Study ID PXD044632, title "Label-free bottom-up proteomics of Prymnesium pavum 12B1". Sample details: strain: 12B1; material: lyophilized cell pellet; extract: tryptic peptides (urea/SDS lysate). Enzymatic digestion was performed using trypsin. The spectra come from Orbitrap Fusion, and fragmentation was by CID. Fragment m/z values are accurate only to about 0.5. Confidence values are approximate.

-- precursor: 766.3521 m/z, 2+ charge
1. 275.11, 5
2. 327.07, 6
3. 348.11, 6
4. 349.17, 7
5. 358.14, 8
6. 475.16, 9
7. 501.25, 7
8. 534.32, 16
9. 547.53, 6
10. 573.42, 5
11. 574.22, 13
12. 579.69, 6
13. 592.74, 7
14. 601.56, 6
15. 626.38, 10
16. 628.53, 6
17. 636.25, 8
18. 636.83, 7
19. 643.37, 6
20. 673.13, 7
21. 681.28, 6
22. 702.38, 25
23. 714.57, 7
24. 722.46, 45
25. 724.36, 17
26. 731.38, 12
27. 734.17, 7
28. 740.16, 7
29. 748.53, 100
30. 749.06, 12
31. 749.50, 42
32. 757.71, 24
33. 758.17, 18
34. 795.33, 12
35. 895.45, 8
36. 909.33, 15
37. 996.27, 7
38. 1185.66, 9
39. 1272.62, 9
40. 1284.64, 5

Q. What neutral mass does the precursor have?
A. 1530.690 Da, where the mass equals 2 times (m/z − 1.00728).

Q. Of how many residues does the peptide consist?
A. It has 14 residues.

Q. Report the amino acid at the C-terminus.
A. K = lysine.

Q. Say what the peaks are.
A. 348.11: b3, 349.17: y3, 534.32: y5, 592.74: y11^2, 636.25: y12^2, 681.28: y6, 758.17: p-17^2, 795.33: y7, 909.33: y8, 996.27: y9, 1284.64: b12

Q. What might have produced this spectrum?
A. FLSSTSNNM[Oxidation]QGTTK
Posterior probability: 0.99

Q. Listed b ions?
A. b3 and b12.

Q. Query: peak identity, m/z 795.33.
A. The peak at m/z 795.33 is assigned to y7, which represents the last 7 residues (NMQGTTK), charge 1+.